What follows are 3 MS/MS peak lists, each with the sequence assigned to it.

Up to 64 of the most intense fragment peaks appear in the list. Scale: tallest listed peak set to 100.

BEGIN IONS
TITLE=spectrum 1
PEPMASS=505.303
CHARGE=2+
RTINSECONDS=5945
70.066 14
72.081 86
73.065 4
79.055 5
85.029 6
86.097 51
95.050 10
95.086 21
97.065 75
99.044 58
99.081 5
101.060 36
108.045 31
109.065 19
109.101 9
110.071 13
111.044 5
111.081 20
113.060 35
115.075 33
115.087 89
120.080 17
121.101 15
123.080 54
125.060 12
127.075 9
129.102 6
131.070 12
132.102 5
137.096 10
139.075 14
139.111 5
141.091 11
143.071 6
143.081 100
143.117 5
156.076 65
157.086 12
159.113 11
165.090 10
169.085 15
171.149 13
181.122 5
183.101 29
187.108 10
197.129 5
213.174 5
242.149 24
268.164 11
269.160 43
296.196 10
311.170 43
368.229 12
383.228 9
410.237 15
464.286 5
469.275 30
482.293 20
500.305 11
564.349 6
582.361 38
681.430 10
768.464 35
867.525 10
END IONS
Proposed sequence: [Carbamyl]-VVSVLTVLH (prob. 99%)
Modified residues: carbamylation on the N-terminus | Elemental formula: C46H80N12O13
Fragment assignments: 72.08: Imm-V; 86.10: Imm-L/I; 110.07: Imm-H; 115.09: a1; 143.08: b1; 156.08: y1; 159.11: int VS-CO; 187.11: int VS; 242.15: b2; 269.16: y2; 311.17: b3-H2O; 368.23: y3; 410.24: b4-H2O; 469.28: y4; 564.35: y5-H2O; 582.36: y5; 681.43: y6; 768.46: y7; 867.53: y8

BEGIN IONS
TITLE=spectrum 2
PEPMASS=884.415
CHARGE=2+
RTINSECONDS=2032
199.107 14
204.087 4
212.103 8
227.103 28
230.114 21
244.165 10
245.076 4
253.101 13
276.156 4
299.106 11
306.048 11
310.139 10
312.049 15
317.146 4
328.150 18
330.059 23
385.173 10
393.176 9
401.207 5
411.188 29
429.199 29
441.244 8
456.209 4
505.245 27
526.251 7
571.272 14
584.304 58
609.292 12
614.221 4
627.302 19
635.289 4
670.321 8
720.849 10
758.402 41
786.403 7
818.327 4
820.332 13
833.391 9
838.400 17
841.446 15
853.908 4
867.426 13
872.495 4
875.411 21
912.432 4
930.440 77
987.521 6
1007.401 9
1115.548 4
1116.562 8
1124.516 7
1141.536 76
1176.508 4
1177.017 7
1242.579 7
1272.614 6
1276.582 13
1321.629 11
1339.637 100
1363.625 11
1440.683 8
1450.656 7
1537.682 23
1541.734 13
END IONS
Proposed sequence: PETTPTPNPPTTEEEK (prob. 99%)
Modified residues: none | Elemental formula: C75H118N18O31 | Protein's organism: Homo sapiens
Fragment assignments: 199.11: a2; 212.10: int PN; 227.10: b2; 276.16: y2; 310.14: b3-H2O; 328.15: b3; 401.21: a4; 411.19: b4-H2O; 429.20: b4; 526.25: b5; 571.27: y10++; 609.29: b6-H2O; 627.30: b6; 635.29: y5; 670.32: y12++; 720.85: y13++; 833.39: y7; 838.40: b8; 875.41: precursor-H2O++; 912.43: y8-H2O; 930.44: y8; 1115.55: b11-H2O; 1124.52: y10-NH3; 1141.54: y10; 1242.58: y11; 1321.63: y12-H2O; 1339.64: y12; 1363.63: b13; 1440.68: y13; 1541.73: y14

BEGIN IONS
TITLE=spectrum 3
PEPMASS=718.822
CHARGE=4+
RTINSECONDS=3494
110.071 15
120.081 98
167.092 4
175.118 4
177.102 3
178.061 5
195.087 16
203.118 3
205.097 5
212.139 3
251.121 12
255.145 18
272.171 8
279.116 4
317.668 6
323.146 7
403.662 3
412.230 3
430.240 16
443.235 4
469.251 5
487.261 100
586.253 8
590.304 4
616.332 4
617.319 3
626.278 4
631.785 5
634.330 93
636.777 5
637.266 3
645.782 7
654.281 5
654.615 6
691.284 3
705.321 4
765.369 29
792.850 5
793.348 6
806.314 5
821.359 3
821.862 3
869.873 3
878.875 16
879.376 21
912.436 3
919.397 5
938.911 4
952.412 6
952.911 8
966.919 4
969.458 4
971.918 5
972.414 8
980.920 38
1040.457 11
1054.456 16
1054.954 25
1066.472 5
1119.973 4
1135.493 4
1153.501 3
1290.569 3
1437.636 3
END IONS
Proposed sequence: GHQSSHGDIFSHFFGDFGFMFGGTPR (prob. 99%)
Modified residues: none | Elemental formula: C132H174N36O36S | Protein's organism: Homo sapiens
Fragment assignments: 110.07: Imm-H; 120.08: Imm-F; 167.09: a2; 175.12: y1; 177.10: int FG-CO; 195.09: b2; 205.10: int FG; 251.12: int FM-CO; 255.15: y2-NH3; 272.17: y2; 279.12: int FM; 317.67: y6++; 323.15: b3; 403.66: b8++; 412.23: y4-H2O; 430.24: y4; 469.25: y5-H2O; 487.26: y5; 586.25: b16+++; 634.33: y6; 636.78: b12-H2O++; 637.27: b12-NH3++; 645.78: b12++; 654.28: b18+++; 654.62: b18+++ iso1; 691.28: b7; 765.37: y7; 792.85: b14++; 793.35: b14++ iso1; 806.31: b8; 821.36: b15++; 821.86: b15++ iso1; 869.87: b16-H2O++; 878.88: b16++; 879.38: b16++ iso1; 912.44: y8; 919.40: b9; 952.41: b17++; 952.91: b17++ iso1; 969.46: y9; 971.92: b18-H2O++; 972.41: b18-NH3++; 980.92: b18++; 1054.46: b19++; 1054.95: b19++ iso1; 1066.47: b10; 1119.97: b20++; 1135.49: b11-H2O; 1153.50: b11; 1290.57: b12; 1437.64: b13

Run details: Organism(s): Homo sapiens. Ions fragmented via HCD.